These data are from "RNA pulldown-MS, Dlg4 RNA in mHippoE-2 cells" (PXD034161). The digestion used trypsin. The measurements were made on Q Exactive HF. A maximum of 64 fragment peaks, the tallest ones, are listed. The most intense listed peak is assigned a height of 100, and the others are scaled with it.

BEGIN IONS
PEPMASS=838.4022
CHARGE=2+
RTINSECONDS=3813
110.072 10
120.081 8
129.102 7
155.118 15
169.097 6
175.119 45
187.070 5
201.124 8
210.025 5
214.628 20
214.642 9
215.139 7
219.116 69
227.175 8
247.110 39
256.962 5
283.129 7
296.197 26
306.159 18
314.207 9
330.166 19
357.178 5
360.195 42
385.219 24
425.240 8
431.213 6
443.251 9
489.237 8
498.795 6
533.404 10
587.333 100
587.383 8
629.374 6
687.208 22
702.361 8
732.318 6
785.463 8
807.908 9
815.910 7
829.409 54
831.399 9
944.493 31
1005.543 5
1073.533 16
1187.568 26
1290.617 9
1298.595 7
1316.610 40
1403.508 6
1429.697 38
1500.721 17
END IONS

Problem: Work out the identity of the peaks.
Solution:
y1 +R 175.12
y2 +M 306.16
y5 +PAI 587.33
y6 +D 702.36
y7 +E 831.40
y8 +L 944.49
y9 +E 1073.53
y10 +N 1187.57
y11 +E 1316.61
y12 +I 1429.70
b2 +M[Oxidation]V 247.11
b3 +I 360.20
b4 +E 489.24
b6 +NE 732.32
y11-H2O 1298.60
b3-CH4SO 296.20
b4-CH4SO 425.24
a2 219.12
internal PA 169.10
internal IEN 357.18

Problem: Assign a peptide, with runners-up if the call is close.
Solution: M[Oxidation]VIENELEDPAIMR
Conf.: 99%

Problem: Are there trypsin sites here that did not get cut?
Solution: Zero missed sites.